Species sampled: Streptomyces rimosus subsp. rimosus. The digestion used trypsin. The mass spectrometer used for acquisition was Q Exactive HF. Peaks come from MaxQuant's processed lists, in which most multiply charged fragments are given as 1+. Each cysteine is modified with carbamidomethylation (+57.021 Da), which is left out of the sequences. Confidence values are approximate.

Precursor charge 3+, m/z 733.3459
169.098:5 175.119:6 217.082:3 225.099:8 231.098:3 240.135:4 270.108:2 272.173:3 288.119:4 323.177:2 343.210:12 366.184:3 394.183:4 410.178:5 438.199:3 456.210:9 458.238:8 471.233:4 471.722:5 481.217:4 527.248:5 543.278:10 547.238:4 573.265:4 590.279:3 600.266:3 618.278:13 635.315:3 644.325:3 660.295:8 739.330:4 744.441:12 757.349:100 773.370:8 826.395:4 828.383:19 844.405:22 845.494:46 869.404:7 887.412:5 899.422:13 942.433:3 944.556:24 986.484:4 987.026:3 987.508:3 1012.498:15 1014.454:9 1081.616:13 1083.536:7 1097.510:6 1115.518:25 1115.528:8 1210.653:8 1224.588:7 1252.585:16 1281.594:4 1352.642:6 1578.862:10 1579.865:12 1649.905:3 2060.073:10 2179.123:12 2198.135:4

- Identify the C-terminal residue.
  Arginine, i.e. R.

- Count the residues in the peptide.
  Length: 22 residues.

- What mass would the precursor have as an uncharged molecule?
  By the relation M = (m/z − 1.00728) × 3, M is 2197.016 Da.

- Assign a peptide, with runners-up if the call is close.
  KDEAVTEAPAATDAAPSDDAPR (near certain, 99%)

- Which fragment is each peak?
  169.10  internal AP
175.12  y(1)
217.08  internal TD
231.10  internal TE
240.14  internal APA
270.11  internal ATD-H2O
272.17  y(2)
288.12  internal ATD
343.21  y(3)
456.21  internal PAATD
458.24  y(4)
471.23  b(9)^2
527.25  internal PAATDA
543.28  b(5)
573.27  y(5)
644.33  b(6)
660.30  y(6)
739.33  y(7)-H2O
757.35  y(7)
773.37  b(7)
826.40  b(8)-H2O
828.38  y(8)
844.41  b(8)
869.40  y(18)-NH3^2
899.42  y(9)
1012.50  b(10)
1014.45  y(10)
1083.54  b(11)
1281.59  b(13)-H2O
1352.64  b(14)-H2O

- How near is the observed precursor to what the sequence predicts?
  Calculated m/z: 733.3451; error: +1.1 ppm.